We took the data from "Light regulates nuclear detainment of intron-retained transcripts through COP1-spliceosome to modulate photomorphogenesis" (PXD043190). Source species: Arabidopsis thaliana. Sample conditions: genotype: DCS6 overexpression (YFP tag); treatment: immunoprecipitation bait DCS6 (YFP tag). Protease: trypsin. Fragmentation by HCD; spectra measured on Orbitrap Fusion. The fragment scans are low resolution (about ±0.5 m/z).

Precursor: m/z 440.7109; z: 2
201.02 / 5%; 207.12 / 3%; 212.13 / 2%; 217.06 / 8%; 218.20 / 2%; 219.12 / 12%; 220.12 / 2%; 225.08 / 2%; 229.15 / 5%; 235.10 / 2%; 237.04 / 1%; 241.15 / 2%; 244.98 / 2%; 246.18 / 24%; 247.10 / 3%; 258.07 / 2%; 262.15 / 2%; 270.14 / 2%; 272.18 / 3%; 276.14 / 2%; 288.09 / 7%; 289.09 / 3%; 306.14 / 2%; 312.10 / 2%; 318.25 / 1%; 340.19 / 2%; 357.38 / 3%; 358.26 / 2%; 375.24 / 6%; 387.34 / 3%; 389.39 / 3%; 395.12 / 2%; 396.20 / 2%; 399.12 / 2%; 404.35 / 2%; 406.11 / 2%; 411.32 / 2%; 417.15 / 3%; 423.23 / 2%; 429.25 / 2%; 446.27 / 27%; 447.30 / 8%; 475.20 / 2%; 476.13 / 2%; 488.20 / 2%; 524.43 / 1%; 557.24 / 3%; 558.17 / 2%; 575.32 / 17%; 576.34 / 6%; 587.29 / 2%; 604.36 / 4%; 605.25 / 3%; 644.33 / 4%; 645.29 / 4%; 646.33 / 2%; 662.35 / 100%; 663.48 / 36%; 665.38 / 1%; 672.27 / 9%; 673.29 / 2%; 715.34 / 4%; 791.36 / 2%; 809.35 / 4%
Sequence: AFSEAEAR - 0.99
Molecular formula: C37H57N11O14; Theoretical neutral mass: 879.4086 Da; Mass error: -1.6 ppm; Share of listed intensity explained: 68%; Measured neutral mass: 879.407 Da
What each peak is: y6 662.35, y6 isotope 663.48, y4 446.27, y2 246.18, y5 575.32, b2 219.12, y4 isotope 447.30, y5 isotope 576.34, y3 375.24, y2-NH3 229.15, y6-NH3 645.29, y6-H2O 644.33, y7 809.35, y5-H2O 557.24, b4-H2O 417.15, y7-H2O 791.36, y6-NH3 isotope 646.33